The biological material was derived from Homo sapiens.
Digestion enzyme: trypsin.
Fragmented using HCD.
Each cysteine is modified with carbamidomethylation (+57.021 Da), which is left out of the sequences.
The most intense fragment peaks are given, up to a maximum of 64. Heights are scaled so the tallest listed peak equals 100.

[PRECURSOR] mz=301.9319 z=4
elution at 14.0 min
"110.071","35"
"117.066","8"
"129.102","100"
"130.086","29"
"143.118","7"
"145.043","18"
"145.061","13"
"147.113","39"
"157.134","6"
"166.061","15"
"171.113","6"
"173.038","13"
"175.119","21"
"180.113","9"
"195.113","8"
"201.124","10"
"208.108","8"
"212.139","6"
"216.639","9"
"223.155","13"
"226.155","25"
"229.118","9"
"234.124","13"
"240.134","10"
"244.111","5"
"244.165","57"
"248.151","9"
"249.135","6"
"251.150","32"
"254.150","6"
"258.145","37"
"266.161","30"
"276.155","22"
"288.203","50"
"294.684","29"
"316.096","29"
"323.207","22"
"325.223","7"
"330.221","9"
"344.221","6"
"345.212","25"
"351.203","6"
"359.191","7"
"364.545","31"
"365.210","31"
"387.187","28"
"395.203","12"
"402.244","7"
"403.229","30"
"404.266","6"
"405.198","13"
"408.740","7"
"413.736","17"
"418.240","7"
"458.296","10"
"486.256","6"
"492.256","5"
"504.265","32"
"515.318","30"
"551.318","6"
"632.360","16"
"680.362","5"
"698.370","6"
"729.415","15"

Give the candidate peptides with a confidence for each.
- LHKPPKVQ(+0.98)EK	firm, 99%

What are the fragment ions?
147.11 (y1 +K) | 276.16 (y2 +E) | 405.20 (y3 +Q(+0.98)) | 504.27 (y4 +V) | 632.36 (y5 +K) | 729.42 (y6 +P) | 365.21 (y6++) | 413.74 (y7++ +P) | 364.55 (y9+++ +HK) | 251.15 (b2 +LH) | 129.10 (y1-H2O) | 130.09 (y1-NH3) | 258.15 (y2-H2O) | 387.19 (y3-H2O) | 486.26 (y4-H2O) | 223.16 (a2) | 323.21 (internal KPP) | 325.22 (internal PKV) | 551.32 (internal PPKVQ(+0.98)) | 680.36 (internal PPKVQ(+0.98)E) | 110.07 (H immonium)

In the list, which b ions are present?
b2.

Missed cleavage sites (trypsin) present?
Cleavage was missed after K6, for a total of 1.